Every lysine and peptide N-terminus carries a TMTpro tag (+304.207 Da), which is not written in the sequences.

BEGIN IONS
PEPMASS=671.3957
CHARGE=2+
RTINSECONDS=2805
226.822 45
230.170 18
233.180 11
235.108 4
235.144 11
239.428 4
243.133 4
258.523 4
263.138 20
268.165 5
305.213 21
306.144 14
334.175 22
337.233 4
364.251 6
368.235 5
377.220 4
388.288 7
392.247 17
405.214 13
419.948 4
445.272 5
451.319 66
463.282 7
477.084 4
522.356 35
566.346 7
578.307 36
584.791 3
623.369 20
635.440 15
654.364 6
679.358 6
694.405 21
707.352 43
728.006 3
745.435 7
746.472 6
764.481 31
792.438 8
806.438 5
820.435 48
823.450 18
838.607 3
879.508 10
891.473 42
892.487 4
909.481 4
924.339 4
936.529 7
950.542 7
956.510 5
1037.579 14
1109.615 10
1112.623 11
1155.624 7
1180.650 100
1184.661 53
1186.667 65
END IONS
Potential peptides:
#1 SADELAK: 99%
Molecular formula: C46[13C]14H102N10[15N]4O19 | Theoretical neutral mass: 1340.7797 Da | Mass error: -2.1 ppm | Bond coverage: 6 of 6 | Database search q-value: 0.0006 | Source protein: Putative serine/threonine protein phosphatase (Bd2641, Q6MJX5) | Position in protein: 120-126
Fragment matches:
y1	451.319
y2	522.356
y3	635.440
y4	764.481
y5	879.508
y6	950.542
b1	392.247
b2	463.282
b3	578.307
b4	707.352
b5	820.435
b6	891.473
y4-H2O	746.472
b2-H2O	445.272
a1	364.251
a4	679.358
a5	792.438
intact tag	305.213

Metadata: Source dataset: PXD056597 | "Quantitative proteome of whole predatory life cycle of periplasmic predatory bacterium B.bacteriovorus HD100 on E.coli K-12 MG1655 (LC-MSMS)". Material from Bdellovibrio bacteriovorus HD100 was analysed. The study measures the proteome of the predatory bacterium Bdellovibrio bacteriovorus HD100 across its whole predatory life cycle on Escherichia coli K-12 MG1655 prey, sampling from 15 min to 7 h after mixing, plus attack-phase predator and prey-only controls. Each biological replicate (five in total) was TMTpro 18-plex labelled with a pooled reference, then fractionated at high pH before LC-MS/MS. The sample: strain: HD100 and K-12 MG1655; material: cell pellet; genotype: wild type; medium: Ca/HEPES buffer. The protease here was trypsin. The peptides were measured on Orbitrap Fusion Lumos.